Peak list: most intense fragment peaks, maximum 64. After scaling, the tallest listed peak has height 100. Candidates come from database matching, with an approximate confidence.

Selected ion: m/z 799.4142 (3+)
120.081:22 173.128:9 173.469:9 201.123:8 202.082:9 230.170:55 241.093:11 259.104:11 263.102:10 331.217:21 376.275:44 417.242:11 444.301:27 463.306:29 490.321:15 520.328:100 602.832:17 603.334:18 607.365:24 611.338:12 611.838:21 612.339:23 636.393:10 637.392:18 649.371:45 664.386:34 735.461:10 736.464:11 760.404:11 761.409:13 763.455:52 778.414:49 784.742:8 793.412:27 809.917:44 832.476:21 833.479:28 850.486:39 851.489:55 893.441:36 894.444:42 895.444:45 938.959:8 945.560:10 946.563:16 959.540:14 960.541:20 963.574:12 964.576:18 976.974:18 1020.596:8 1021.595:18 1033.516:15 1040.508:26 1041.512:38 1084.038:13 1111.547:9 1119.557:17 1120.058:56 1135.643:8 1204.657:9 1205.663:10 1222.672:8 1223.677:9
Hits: unassigned

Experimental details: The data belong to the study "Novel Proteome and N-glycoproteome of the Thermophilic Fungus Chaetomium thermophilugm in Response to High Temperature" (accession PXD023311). The sample was taken from Thermochaetoides thermophila. Sample conditions: strain: CGMCC 3.17990; material: mycelium; medium: CCM medium; time: 3 days growth; temperature: 30, 50 and 55 °C mixed in one TMT set; fraction: 2. Protease for the digest: trypsin. Instrument and fragmentation method: Q Exactive Plus, HCD.